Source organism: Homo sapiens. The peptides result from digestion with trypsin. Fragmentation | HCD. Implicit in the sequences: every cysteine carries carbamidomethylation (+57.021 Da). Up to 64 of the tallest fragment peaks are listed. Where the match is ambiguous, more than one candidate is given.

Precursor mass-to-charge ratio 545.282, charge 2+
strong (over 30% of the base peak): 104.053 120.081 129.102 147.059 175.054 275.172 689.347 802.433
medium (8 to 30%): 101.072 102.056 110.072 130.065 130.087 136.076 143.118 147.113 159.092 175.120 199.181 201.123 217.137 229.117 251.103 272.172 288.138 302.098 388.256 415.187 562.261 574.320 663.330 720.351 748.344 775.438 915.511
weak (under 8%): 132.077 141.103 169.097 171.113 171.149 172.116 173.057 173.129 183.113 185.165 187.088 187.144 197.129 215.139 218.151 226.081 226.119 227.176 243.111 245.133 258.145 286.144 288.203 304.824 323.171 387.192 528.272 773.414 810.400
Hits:
1. (+43.01)-MLLDGEIGAK | very high, 99%
Intensity explained: 60%; Organism: Homo sapiens
Marked peaks: 102.056: immonium E | 104.053: immonium M | 129.102: y1-H2O | 130.087: y1-NH3 | 143.118: IG-CO internal | 147.059: a1 | 147.113: y1 | 171.113: IG internal | 173.057: DG internal | 175.054: b1 | 199.181: LL-CO internal | 201.123: y2-NH3 | 218.151: y2 | 227.176: LL internal | 229.117: LD internal | 258.145: y3-NH3 | 275.172: y3 | 288.138: b2 | 302.098: DGE internal | 388.256: y4 | 574.320: y6 | 689.347: y7 | 802.433: y8 | 915.511: y9